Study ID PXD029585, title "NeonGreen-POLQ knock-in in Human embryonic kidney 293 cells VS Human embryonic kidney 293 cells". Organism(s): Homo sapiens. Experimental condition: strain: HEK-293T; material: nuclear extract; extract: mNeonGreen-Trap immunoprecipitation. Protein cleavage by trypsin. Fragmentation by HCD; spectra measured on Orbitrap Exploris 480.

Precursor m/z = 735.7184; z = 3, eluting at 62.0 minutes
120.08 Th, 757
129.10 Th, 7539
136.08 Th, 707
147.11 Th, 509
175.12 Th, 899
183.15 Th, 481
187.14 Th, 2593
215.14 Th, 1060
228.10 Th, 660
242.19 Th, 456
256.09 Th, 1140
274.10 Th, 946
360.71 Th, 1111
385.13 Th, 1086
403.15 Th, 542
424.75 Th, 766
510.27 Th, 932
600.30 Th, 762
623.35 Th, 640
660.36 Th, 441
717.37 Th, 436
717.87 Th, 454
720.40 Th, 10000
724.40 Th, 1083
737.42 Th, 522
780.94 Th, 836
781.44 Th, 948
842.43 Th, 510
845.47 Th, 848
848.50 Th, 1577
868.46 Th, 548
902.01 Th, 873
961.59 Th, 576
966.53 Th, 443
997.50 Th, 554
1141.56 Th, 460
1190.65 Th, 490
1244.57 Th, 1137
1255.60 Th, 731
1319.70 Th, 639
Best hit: DGTELELKENDIKPLTSFR
Posterior probability: 0.99
Alternative assignments: none
Modified residues: none
Share of listed intensity explained: 69%
Bonds covered: 13 of 18
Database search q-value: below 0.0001
Species: Homo sapiens
Residues the ladder does not order: D1-T3, N10-D11, T16-F18
Annotated peaks:
mz,ion
720.40,y6
187.14,internal-LT-CO
848.50,y7
256.09,b3-H2O
1244.57,b11
360.71,y6++
385.13,b4-H2O
724.40,y12++
215.14,internal-LT
781.44,y13++ 13C
274.10,b3
510.27,y4
175.12,y1
902.01,y15++
845.47,y14++
780.94,y13++
424.75,y7++
120.08,immonium F
623.35,y5
1319.70,y11
961.59,y8
403.15,b4
1190.65,y10
242.19,internal-LK
966.53,y16++
660.36,y11++